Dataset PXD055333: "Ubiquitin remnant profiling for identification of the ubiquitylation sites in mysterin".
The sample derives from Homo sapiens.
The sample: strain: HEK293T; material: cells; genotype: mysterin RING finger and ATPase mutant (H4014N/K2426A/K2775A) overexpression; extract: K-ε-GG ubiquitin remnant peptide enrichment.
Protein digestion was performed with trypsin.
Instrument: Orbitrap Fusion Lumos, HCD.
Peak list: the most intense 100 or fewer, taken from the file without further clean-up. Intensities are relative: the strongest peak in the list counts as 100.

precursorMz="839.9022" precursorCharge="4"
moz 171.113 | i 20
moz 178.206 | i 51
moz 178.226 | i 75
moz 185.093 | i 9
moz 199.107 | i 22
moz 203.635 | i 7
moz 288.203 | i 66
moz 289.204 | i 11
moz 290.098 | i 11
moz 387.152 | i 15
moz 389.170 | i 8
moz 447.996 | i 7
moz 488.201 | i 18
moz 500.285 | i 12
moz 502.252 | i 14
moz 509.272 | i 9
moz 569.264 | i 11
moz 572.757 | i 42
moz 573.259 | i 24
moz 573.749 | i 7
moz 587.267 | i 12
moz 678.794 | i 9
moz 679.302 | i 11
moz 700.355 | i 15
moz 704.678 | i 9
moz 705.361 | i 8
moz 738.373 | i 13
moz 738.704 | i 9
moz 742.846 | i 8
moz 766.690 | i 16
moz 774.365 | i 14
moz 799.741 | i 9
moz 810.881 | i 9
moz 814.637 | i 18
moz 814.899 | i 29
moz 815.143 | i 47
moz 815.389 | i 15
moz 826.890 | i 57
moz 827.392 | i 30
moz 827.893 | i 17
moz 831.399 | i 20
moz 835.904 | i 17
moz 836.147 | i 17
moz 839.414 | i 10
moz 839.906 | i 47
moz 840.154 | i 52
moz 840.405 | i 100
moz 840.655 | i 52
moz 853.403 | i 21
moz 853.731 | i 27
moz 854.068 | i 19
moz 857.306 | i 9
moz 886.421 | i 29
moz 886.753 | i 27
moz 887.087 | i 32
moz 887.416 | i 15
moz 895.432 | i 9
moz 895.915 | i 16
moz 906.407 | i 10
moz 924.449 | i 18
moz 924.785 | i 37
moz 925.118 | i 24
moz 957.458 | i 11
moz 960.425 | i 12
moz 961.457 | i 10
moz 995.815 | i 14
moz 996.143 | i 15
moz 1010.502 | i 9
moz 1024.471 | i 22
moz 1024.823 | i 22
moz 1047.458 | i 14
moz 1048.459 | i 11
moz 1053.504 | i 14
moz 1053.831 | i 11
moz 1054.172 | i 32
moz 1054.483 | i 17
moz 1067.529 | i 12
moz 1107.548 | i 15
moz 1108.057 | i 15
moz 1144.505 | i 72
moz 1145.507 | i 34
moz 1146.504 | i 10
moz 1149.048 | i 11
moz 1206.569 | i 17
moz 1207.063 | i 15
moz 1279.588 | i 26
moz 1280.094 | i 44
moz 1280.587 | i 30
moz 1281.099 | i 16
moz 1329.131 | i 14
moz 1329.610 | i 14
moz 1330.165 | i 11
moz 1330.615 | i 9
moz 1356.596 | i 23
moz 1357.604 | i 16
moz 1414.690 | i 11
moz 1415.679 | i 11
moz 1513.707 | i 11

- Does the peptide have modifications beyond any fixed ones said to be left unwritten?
  Yes. Modification(s): a diglycine remnant of ubiquitin on K13 and carbamidomethylation on C24.

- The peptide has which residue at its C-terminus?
  Arginine (R)

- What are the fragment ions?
  288.203 y2 +LR, 500.285 y4 +PD, 774.365 y6 +C(cam)N, 960.425 y8 +GE, 1047.458 y9 +S, 1144.505 y10 +P, 572.757 y10++, 1356.596 y12 +PD, 678.794 y12++, 742.846 y13++ +K, 826.890 y15++ +PA, 895.432 y16++ +H, 1279.588 y21++, 853.403 y21+++, 1329.131 y22++ +V, 886.421 y22+++, 1024.471 y26+++, 1053.504 y27+++ +S, 199.107 b2 +TP, 488.201 b5 +SSD, 587.267 b6 +V, 700.355 b7 +L, 738.373 b19+++, 799.741 b21+++ +PS, 569.264 b6-H2O, 1206.569 b11-H2O, 171.113 a2, 839.906 p++++, 185.093 internal PS, 290.098 internal SSD, 387.152 internal PSSD, 389.170 internal SSDV, 509.272 internal PAKPD, 289.204 y2 isotope, 573.259 y10++ isotope, 738.704 b19+++ isotope, 827.392 y15++ isotope, 827.893 y15++ 2nd isotope, 840.154 p++++ isotope, 840.405 p++++ 2nd isotope, 840.655 p++++ 3rd isotope, 853.731 y21+++ isotope, 854.068 y21+++ 2nd isotope, 886.753 y22+++ isotope, 887.087 y22+++ 2nd isotope, 887.416 y22+++ 3rd isotope, 1048.459 y9 isotope, 1053.831 y27+++ isotope, 1054.172 y27+++ 2nd isotope, 1145.507 y10 isotope, 1146.504 y10 2nd isotope, 1280.094 y21++ isotope, 1280.587 y21++ 2nd isotope, 1281.099 y21++ 3rd isotope, 1357.604 y12 isotope

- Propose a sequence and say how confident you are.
  TPSSDVLVFDYTK(gg)HPAKPDPSGEC(cam)NPDLR
Certainty: 99%

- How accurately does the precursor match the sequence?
  theoretical_mz=839.9018; error=+0.5 ppm.